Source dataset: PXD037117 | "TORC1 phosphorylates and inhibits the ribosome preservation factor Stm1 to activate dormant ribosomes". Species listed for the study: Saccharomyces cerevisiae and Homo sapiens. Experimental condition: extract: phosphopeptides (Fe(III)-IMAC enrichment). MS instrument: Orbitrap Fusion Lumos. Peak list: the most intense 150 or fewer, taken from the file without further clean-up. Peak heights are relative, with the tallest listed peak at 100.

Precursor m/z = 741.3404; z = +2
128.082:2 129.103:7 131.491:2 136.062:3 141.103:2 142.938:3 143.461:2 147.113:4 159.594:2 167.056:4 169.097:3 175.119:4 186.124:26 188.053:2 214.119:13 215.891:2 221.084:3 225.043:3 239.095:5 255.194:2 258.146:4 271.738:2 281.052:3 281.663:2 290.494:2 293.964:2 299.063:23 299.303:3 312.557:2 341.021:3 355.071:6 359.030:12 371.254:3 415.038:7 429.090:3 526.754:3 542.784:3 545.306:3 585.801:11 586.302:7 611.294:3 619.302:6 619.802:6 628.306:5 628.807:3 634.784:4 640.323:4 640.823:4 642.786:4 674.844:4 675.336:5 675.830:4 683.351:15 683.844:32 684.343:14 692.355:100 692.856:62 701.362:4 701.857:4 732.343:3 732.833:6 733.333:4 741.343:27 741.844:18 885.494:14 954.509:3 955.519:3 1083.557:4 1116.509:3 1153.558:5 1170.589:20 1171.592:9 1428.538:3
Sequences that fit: no confident match
Measured neutral mass: 1480.666 Da